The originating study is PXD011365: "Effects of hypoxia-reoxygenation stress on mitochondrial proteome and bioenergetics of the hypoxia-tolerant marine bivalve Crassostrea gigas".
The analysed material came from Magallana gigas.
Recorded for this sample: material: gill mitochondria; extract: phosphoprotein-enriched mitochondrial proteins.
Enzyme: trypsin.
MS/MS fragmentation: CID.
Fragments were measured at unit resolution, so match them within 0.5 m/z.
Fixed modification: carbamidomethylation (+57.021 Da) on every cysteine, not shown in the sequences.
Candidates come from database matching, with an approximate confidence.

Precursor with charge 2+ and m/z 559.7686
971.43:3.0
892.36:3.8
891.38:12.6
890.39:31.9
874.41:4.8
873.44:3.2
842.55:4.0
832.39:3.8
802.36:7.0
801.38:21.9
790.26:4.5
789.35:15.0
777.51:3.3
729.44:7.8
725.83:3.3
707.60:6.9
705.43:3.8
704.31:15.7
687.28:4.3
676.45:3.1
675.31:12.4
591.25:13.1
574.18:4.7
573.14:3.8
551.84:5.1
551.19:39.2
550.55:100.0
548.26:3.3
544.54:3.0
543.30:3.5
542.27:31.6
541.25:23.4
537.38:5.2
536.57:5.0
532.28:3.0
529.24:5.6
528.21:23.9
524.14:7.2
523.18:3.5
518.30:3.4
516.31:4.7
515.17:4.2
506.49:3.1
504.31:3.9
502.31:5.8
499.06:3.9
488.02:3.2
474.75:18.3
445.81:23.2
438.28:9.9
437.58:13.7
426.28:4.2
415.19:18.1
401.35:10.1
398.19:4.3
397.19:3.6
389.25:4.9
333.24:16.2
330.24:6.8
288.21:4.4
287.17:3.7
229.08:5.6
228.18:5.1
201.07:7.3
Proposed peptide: DLTNFIQMH (very high, 99%)
Molecular formula: C49H75N13O15S
Error: +0.0 ppm
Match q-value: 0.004
Specificity: one end was not made by the enzyme
Stretches of unproven order: D1-L2, M8-H9
Assignments:
| m/z | ion |
|---|---|
| 287.17 | y2 |
| 415.19 | y3 |
| 528.21 | y4 |
| 675.31 | y5 |
| 789.35 | y6 |
| 890.39 | y7 |
| 445.81 | y7^2+ |
| 229.08 | b2 |
| 330.24 | b3 |
| 591.25 | b5 |
| 704.31 | b6 |
| 832.39 | b7 |
| 397.19 | y3-18 |
| 398.19 | y3-17 |
| 873.44 | y7-17 |
| 574.18 | b5-17 |
| 687.28 | b6-17 |
| 201.07 | a2 |
| 550.55 | precursor-18^2+ |
| 529.24 | y4 iso1 |
| 676.45 | y5 iso1 |
| 705.43 | b6 iso1 |
| 790.26 | y6 iso1 |
| 891.38 | y7 iso1 |